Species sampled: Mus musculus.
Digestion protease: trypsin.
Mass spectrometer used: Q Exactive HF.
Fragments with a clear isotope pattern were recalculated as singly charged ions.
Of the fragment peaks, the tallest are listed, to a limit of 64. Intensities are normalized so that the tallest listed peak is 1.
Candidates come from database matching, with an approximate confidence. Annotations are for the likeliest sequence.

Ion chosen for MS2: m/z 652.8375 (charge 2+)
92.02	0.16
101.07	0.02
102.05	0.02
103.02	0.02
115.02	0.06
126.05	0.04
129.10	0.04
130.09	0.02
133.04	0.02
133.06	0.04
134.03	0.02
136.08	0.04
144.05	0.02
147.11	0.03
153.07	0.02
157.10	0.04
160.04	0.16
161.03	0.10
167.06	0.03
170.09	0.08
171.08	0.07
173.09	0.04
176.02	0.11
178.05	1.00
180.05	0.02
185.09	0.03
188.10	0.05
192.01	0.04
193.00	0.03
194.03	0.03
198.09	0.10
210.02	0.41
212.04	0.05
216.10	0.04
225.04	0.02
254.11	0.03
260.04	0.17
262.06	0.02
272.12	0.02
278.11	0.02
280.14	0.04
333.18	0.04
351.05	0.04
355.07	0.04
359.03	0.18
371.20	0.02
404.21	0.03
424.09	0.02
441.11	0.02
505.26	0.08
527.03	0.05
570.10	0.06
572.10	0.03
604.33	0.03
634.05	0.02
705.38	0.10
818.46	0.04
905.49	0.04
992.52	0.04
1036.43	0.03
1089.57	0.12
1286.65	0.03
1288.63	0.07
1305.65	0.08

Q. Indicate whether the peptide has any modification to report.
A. No, nothing to report.

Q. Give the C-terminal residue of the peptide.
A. K, that is, lysine.

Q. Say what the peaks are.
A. y1 +K 147.11 | y3 +GE 333.18 | y4 +A 404.21 | y5 +T 505.26 | y6 +V 604.33 | y7 +T 705.38 | y8 +L 818.46 | y9 +S 905.49 | y10 +S 992.52 | y11 +P 1089.57 | b2 +QS 216.10 | y1-H2O 129.10 | y1-NH3 130.09 | b2-H2O 198.09 | a1 101.07 | a2 188.10 | immonium E 102.05

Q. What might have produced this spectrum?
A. QSPSSLTVTAGEK
Confidence: 99%

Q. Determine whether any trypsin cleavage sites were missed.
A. No missed cleavages.

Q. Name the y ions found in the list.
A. y1, y3, y4, y5, y6, y7, y8, y9, y10 and y11.

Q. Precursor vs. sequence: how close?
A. We calculate m/z 652.8383, so the error is -1.2 ppm.